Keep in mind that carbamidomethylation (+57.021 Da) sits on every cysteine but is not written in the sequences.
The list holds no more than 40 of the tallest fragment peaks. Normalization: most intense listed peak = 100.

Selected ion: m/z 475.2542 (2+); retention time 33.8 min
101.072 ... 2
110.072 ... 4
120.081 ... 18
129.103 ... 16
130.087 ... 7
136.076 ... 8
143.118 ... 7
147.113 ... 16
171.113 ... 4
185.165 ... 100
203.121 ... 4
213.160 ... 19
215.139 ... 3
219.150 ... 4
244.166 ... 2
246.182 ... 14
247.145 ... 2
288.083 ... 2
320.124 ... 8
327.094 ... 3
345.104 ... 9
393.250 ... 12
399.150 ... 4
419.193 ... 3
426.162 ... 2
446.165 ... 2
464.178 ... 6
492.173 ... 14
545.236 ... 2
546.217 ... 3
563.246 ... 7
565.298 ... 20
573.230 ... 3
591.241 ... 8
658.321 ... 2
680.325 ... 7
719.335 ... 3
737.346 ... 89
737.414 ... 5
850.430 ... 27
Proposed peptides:
1) VLGDGDFVK, 0.99
Mods: none
Formula: C43H68N10O14
Calculated mass: 948.4916 Da
Error: +2.3 ppm
Bonds covered: 7 of 8
Source protein: phosphoenolpyruvate carboxykinase (GTP) (LOC116303070, A0A6P8IMW7)
Residues: 205-213
Fragment annotation: imm(F) = 120.081 | y1-H2O = 129.103 | y1-NH3 = 130.087 | int. LG-CO = 143.118 | y1 = 147.113 | int. LG = 171.113 | a2 = 185.165 | b2 = 213.160 | int. FV-CO = 219.150 | y2 = 246.182 | int. FV = 247.145 | int. DGD = 288.083 | int. GDF = 320.124 | int. GDGD = 345.104 | y3 = 393.250 | int. GDFV = 419.193 | y5 = 565.298 | y6 = 680.325 | y7-H2O = 719.335 | y7 = 737.346 | y8 = 850.430

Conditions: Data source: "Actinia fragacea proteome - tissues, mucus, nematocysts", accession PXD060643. Material from Actinia fragacea was analysed. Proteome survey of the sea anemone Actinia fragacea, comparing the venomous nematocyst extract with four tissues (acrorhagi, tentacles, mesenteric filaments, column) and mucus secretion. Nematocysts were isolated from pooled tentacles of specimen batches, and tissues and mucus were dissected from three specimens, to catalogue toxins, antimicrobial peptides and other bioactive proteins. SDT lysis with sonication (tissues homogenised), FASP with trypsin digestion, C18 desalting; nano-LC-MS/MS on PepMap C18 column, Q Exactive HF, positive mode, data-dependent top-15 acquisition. Conditions of this sample: extract: SDT buffer protein extract, trypsin digest. Enzyme: trypsin. Instrument: Q Exactive HF, HCD.